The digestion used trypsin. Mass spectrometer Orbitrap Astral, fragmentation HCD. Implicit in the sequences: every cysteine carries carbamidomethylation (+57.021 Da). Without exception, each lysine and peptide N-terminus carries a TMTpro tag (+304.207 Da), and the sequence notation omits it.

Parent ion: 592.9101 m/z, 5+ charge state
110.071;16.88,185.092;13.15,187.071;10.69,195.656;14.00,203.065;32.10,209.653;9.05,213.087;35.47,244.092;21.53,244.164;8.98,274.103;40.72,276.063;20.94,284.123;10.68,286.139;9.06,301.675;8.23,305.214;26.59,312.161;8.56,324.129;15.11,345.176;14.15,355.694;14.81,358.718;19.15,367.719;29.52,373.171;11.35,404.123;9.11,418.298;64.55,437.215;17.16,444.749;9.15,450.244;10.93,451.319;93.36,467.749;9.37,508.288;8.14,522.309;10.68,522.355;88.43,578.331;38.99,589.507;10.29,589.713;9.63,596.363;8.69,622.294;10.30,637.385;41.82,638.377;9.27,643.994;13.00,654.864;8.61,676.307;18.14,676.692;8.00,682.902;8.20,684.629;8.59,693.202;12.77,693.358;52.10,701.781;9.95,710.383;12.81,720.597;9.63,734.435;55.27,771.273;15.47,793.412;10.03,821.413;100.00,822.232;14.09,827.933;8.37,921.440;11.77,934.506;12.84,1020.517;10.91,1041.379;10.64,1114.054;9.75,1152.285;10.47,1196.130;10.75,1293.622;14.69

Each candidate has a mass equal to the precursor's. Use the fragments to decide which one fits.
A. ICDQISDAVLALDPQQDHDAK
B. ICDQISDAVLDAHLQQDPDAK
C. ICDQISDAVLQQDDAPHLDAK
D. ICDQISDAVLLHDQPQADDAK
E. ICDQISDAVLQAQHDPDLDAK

ICDQISDAVLDAHLQQDPDAK, candidate B. Per candidate, the matched b and y ions number 9 for A, 12 for B, 9 for C, 9 for D and 9 for E.

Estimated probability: 99%
Assignments: 110.071 is immonium H; 185.092 is internal DP-CO; 187.071 is internal DA; 203.065 is internal SD; 213.087 is internal DP; 244.092 is internal DQ; 274.103 is internal SDA; 276.063 is internal CD; 284.123 is internal PDA; 286.139 is internal DAV; 305.214 is intact tag; 324.129 is internal DAH; 358.718 is y4-H2O++; 367.719 is y4++; 373.171 is internal SDAV; 404.123 is internal CDQ; 418.298 is b1; 437.215 is internal LDAH; 450.244 is internal AHLQ; 451.319 is y1; 522.355 is y2; 578.331 is b2; 589.507 is precursor-NH3^5; 589.713 is precursor-NH3^5 iso1; 637.385 is y3; 693.358 is b3; 734.435 is y4; 821.413 is b4; 827.933 is y12++; 934.506 is b5; 1114.054 is b17++